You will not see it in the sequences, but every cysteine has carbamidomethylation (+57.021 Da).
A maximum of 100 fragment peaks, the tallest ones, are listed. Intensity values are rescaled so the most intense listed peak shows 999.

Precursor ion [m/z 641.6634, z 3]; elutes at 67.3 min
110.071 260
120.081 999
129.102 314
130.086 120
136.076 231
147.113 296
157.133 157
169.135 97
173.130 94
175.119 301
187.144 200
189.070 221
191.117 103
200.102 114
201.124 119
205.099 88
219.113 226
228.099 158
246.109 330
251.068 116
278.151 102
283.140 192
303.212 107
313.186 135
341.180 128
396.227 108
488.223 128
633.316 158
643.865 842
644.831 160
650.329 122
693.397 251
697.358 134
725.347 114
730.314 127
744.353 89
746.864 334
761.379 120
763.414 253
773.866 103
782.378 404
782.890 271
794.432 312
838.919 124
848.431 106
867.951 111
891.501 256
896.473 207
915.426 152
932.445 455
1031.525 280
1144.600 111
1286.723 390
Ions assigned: 175.119 is y1 +R; 650.329 is y5; 763.414 is y6 +I; 891.501 is y7 +K; 1286.723 is y11; 643.865 is y11²⁺; 693.397 is y12²⁺ +V; 794.432 is y14²⁺ +SD; 867.951 is y15²⁺ +F; 896.473 is y16²⁺ +G; 189.070 is b2 +MG; 283.140 is internal PNA; 396.227 is internal PNAI; 120.081 is immonium F
Hits:
* MGFSDVPNAIKIEFAQR | high, 99%
Molecular formula: C86H135N23O25S
Calculated monoisotopic mass: 1921.9720 Da
Error: -1.9 ppm
Bonds covered: 9 of 16

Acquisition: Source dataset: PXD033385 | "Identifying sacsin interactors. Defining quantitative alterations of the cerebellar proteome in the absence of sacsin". The study's record names Homo sapiens and Mus musculus. Sample conditions: strain: C57BL/6; material: cerebellum; genotype: Sacs knockout; extract: whole tissue lysate (8 M urea); method: Orbitrap Exploris 480. Protein digestion was performed with trypsin. Fragmentation method: HCD.